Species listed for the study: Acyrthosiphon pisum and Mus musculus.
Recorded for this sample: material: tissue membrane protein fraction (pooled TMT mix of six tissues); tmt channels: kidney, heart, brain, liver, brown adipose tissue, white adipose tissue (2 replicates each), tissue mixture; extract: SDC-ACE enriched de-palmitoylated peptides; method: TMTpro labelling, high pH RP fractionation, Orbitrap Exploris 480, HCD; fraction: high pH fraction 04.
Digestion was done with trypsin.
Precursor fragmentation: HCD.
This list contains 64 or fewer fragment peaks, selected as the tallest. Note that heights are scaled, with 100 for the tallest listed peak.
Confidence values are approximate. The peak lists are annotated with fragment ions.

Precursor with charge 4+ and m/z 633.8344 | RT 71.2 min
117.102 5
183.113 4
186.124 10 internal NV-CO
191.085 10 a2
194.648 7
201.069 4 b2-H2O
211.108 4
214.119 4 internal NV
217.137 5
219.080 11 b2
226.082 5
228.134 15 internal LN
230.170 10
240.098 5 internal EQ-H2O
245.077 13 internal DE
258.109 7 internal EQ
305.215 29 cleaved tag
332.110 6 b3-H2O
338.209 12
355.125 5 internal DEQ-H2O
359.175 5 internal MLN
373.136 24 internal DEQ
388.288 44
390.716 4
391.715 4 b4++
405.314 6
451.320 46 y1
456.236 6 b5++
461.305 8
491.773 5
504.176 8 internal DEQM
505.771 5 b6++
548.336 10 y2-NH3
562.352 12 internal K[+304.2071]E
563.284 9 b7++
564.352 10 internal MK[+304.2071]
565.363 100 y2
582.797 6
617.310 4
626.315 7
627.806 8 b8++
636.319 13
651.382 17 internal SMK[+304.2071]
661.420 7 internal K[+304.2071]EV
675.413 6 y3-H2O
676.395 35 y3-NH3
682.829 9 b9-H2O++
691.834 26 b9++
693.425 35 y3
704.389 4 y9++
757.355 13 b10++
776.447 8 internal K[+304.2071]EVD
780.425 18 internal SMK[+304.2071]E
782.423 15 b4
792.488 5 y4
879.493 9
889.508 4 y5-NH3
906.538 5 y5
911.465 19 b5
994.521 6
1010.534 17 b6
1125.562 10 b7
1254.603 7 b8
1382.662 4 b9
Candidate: MSMK[+304.2071]EVDEQMLNVQNK[+304.2071]
Reliability: 99%
Could also be: none in contention
Mods: a TMTpro tag on K4 and a TMTpro tag on K16 | Calculated monoisotopic mass: 2531.3043 Da | Share of listed intensity explained: 79% | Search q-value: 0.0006